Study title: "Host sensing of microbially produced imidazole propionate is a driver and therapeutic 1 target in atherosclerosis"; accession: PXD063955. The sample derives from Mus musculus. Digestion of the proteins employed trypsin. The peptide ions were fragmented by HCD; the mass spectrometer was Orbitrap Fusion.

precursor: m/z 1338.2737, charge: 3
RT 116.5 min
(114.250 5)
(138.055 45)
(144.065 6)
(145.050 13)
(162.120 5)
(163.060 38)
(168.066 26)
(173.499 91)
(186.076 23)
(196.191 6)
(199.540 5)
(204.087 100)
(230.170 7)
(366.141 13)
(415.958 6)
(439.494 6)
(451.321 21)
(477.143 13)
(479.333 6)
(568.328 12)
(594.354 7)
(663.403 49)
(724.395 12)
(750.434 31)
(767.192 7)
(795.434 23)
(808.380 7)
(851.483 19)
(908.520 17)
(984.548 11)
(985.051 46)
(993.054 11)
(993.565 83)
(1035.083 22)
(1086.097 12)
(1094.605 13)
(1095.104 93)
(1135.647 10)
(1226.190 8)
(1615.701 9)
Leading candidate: [+304.2071]-GAYQALN[+2026.6870]LTSPDK[+304.2071]
Chance of being right: 90%
Next best: n/a
Elemental formula: C152[13C]14H272N20[15N]4O87
Calculated mass: 4011.7949 Da
Observed mass: 4011.799 Da
Marked peaks:
| m/z | ion |
|---|---|
| 204.087 | HexNAc oxonium |
| 1095.104 | Y1^2+ |
| 993.565 | Y0^2+ |
| 663.403 | y(3) |
| 138.055 | HexNAc fragment oxonium |
| 750.434 | y(4) |
| 168.066 | HexNAc-2H2O oxonium |
| 186.076 | HexNAc-H2O oxonium |
| 795.434 | b(5) |
| 451.321 | y(1) |
| 851.483 | y(5) |
| 908.520 | b(6) |
| 366.141 | HexHexNAc oxonium |
| 724.395 | b(4) |
| 1135.647 | b(8) |
| 144.065 | HexNAc fragment oxonium |